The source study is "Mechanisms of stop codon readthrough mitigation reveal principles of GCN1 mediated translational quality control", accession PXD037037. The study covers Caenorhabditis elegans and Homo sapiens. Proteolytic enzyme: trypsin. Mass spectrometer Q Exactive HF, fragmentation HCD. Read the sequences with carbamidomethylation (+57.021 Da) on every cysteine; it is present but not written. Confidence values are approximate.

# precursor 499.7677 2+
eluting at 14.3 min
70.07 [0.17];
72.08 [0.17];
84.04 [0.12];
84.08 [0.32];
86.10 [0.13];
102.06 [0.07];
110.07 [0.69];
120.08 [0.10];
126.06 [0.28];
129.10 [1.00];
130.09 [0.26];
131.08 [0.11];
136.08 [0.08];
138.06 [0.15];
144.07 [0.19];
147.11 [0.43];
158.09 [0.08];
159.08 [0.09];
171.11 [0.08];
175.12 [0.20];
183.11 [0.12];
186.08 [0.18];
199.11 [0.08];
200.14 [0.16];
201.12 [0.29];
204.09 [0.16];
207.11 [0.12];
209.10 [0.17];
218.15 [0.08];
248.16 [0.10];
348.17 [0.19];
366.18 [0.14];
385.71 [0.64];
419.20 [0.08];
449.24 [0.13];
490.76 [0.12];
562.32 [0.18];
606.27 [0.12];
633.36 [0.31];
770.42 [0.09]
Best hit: EVHALSSGAK, 99%
PTMs: none
Calculated monoisotopic mass: 997.5193 Da
Mass error: +1.6 ppm
Bonds covered: 6 of 9
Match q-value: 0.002
From protein: Acyl-coenzyme A oxidase acox-3 (acox-3, Q20992)
Protein's organism: Caenorhabditis elegans
Precursor neutral mass: 997.521 Da
Identified fragments:
129.10  y1-H2O+
110.07  immonium H
385.71  y8++
147.11  y1+
84.08  immonium K-NH3
633.36  y7+
201.12  a2+
130.09  y1-NH3+
348.17  b3-H2O+
562.32  y6+
209.10  int(HA)
72.08  immonium V
200.14  y2-H2O+
366.18  b3+
449.24  y5+
86.10  immonium L/I
84.04  immonium E-H2O
490.76  precursor-H2O++
770.42  y8+
419.20  b4-H2O+
218.15  y2+
102.06  a1+